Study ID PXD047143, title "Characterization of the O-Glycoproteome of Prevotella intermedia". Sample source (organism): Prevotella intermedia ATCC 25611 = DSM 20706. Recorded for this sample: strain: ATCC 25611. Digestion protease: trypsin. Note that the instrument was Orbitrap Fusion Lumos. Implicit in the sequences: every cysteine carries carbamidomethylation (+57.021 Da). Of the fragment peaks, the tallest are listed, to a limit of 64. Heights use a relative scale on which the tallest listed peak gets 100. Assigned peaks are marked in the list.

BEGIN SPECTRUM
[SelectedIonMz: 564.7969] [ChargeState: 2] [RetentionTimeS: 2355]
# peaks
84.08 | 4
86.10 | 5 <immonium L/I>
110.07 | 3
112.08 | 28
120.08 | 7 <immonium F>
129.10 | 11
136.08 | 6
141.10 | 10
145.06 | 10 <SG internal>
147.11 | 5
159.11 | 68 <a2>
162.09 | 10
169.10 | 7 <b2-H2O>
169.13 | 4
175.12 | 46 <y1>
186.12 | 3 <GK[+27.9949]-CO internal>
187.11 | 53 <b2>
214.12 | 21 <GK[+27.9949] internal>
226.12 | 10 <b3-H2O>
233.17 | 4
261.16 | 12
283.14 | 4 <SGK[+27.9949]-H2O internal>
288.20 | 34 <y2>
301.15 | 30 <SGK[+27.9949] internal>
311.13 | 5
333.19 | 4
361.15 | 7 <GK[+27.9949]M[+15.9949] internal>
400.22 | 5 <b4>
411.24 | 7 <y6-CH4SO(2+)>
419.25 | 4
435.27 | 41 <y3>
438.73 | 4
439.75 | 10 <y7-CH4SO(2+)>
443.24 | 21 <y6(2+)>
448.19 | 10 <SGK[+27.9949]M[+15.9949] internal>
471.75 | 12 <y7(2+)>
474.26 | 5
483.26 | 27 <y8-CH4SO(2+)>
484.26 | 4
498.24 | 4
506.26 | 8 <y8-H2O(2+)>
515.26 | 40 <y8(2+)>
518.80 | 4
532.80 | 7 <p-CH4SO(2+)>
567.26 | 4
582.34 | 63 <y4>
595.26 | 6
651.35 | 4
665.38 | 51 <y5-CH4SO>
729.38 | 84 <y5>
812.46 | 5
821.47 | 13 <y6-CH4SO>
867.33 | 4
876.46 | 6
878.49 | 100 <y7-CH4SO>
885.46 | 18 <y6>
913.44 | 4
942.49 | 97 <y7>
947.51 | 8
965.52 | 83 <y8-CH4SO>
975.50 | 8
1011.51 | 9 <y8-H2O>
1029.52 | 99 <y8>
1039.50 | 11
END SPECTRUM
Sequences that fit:
  VSGK[+27.9949]M[+15.9949]FFLR (90%)
Formula: C52H81N13O13S
Calculated monoisotopic mass: 1127.5798 Da
Precursor error: -0.4 ppm
Matched intensity: 86%
Backbone bonds with an ion: 8 of 8
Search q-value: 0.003
Neutral mass: 1127.579 Da
Residues whose order the peaks leave open: none